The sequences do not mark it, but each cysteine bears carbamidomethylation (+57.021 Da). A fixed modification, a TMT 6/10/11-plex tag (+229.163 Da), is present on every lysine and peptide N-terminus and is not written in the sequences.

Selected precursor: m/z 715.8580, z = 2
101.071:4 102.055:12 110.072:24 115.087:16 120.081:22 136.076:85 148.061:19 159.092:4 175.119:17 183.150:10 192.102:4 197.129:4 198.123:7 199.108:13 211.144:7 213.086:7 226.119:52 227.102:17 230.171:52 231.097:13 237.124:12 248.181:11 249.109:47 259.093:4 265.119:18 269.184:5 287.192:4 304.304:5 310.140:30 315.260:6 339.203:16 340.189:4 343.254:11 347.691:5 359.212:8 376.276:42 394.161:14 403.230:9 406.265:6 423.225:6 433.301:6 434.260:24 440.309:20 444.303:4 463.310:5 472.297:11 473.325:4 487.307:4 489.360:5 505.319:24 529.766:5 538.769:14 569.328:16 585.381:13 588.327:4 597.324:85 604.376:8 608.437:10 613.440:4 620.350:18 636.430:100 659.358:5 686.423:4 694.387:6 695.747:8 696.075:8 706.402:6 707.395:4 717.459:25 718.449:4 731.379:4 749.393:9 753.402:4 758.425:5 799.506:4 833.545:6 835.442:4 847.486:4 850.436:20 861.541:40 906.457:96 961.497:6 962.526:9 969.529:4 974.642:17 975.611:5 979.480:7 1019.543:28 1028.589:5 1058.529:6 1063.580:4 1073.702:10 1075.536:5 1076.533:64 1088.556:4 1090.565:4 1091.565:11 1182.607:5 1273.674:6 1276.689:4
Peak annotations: 148.06 [y1] | 249.11 [y2] | 287.19 [b1] | 434.26 [b2] | 597.32 [b3] | 906.46 [b6] | 1019.54 [b7] | 1182.61 [b8] | 231.10 [y2-H2O] | 394.16 [y3-H2O] | 406.27 [a2] | 569.33 [a3] | 310.14 [int. PPD] | 423.23 [int. PPDI] | 102.06 [E immonium] | 120.08 [F immonium] | 136.08 [Y immonium] | 230.17 [tag ion]
Top hit: GFYPPDIYTE - secure
PTMs: only the fixed ones
Elemental formula: C66[13C]4H96N11[15N]O20
Precursor error: +3.2 ppm
Intensity explained: 37%
Bonds covered: 7 of 9
Observed mass: 1429.701 Da
Termini: one end was not made by the enzyme
Order not fixed by the main ion series: P4-D6

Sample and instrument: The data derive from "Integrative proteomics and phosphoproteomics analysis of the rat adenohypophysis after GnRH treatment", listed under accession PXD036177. The biological source of the sample is Rattus norvegicus. Sample conditions: material: adenohypophysis; multiplexed conditions: negative control and GnRH (gonadorelin) treated. Digested with trypsin. Mass spectrometer: Q Exactive HF. Fragmentation method: HCD.